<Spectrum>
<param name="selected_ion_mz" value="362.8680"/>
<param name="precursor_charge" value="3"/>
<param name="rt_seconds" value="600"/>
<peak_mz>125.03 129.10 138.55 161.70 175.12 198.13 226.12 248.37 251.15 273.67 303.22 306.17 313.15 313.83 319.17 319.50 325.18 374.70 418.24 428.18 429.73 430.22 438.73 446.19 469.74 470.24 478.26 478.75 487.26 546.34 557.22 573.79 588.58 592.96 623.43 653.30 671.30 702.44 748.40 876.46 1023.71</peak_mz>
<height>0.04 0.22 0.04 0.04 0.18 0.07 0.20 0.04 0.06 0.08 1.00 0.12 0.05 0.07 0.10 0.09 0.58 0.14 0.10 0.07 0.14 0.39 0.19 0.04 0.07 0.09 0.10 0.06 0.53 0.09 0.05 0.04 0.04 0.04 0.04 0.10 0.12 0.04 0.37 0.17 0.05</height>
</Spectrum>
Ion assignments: [(175.12, "y1 +R"), (303.22, "y2 +K"), (418.24, "y3 +D"), (546.34, "y4 +K"), (273.67, "y4²⁺"), (748.40, "y6 +SD"), (374.70, "y6²⁺"), (876.46, "y7 +Q"), (438.73, "y7²⁺"), (487.26, "y8²⁺ +P"), (325.18, "y8³⁺"), (429.73, "y7-H2O²⁺"), (430.22, "y7-NH3²⁺"), (478.26, "y8-H2O²⁺"), (478.75, "y8-NH3²⁺"), (198.13, "int. PQ-CO"), (226.12, "int. PQ"), (313.15, "int. PQS"), (428.18, "int. PQSD"), (446.19, "int. SDKD"), (671.30, "int. PQSDKD")]
Best match: LPQSDKDKR
Reliability: 99%
Alternatives: -
Chemical formula: C45H79N15O16; Intensity explained: 77%

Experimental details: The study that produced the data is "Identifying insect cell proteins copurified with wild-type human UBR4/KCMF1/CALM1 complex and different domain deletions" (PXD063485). The sample comes from Trichoplusia ni. Conditions of this sample: strain: High Five cells; material: purified recombinant human UBR4/KCMF1/CALM1 complex with copurified insect proteins; extract: HisTrap affinity and size-exclusion purification. Proteolysis: trypsin. Instrument: Orbitrap Exploris 480; fragmentation: HCD.